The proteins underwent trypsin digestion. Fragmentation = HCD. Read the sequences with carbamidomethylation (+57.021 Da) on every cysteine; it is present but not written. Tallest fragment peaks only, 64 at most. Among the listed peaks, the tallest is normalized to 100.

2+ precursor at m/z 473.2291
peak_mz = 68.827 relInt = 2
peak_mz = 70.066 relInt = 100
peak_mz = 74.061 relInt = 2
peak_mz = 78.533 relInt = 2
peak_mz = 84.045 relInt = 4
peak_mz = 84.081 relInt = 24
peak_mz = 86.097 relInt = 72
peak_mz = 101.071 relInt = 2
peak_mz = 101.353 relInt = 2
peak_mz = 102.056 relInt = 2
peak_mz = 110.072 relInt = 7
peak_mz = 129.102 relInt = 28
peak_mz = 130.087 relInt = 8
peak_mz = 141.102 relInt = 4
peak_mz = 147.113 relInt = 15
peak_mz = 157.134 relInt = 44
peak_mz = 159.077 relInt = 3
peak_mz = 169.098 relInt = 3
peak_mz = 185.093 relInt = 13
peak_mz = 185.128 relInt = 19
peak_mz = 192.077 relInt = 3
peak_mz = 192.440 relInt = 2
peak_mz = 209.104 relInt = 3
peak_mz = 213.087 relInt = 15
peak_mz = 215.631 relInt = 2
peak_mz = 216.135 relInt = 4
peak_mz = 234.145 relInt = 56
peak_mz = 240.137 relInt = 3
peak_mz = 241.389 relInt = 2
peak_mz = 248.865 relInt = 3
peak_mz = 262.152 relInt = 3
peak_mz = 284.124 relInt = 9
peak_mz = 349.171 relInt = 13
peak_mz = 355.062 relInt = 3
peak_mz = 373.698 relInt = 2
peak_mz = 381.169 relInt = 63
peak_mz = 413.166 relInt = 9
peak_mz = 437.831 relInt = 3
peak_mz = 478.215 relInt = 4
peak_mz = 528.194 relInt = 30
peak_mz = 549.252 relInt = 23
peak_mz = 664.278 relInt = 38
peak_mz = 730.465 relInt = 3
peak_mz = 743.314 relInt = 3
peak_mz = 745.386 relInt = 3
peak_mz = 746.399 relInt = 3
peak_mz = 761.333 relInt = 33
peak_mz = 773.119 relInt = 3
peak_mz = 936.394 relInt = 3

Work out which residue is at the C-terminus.
Lysine (K).

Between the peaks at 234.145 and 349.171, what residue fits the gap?
The distance between the peaks is 115.026, which fits the residue mass of aspartate (D), 115.027.

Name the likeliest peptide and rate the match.
  LAPDAEDSK (99%)

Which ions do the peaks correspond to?
147.11 (y1), 234.15 (y2), 349.17 (y3), 478.22 (y4), 549.25 (y5), 664.28 (y6), 761.33 (y7), 381.17 (y7^2), 185.13 (b2), 129.10 (y1-H2O), 130.09 (y1-NH3), 216.14 (y2-H2O), 743.31 (y7-H2O), 157.13 (a2), 141.10 (int. AP-CO), 169.10 (int. AP), 185.09 (int. PD-CO), 213.09 (int. PD), 284.12 (int. APD), 413.17 (int. PDAE), 528.19 (int. PDAED), 70.07 (imm P), 84.05 (imm E-H2O), 84.08 (imm K-NH3), 86.10 (imm L/I), 102.06 (imm E)